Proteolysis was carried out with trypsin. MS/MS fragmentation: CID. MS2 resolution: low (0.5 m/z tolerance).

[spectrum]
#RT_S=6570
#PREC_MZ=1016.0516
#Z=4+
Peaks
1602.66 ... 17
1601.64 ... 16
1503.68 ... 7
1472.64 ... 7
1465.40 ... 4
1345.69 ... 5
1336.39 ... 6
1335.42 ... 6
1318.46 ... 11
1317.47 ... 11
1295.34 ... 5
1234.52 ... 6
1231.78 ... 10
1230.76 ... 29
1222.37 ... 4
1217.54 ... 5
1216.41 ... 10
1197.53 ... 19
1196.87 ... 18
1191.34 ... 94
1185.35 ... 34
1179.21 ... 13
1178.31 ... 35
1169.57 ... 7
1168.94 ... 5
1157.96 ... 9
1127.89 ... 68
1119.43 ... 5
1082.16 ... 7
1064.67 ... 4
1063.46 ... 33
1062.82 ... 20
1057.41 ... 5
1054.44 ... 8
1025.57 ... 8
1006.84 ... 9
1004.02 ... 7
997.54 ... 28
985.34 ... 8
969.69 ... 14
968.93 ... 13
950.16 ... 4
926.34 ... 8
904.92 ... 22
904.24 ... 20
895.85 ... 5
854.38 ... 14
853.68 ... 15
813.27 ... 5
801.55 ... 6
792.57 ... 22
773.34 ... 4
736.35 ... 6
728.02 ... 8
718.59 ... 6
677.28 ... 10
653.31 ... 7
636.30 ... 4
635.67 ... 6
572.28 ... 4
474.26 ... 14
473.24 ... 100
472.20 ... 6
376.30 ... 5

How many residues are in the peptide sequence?
Residue count: 32.

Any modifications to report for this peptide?
Yes. What should be reported: a TMT 6/10/11-plex tag on the N-terminus and a TMT 6/10/11-plex tag on K32.

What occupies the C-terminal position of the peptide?
Lysine (K)

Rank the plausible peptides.
(+229.16)-ELDILLQDTTTEPLSLLETPQETTLYTNSVPK(+229.16)
How sure: 99%

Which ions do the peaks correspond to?
- 473.24: y2
- 1127.89: b18++
- 1178.31: b19++
- 1063.46: b17++
- 1230.76: y20++
- 997.54: b16-H2O++
- 904.92: y14++
- 1602.66: b12 isotope
- 1601.64: b12
- 854.38: y13++
- 474.26: y2 isotope
- 968.93: y15++
- 1006.84: b16++
- 1025.57: y16++
- 1169.57: b8
- 1472.64: b11
- 1082.16: y17++
- 472.20: b2
- 1345.69: y22++
- 1295.34: y21++
- 376.30: y1
- 572.28: y3
- 773.34: y5

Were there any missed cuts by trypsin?
Missed sites: 0.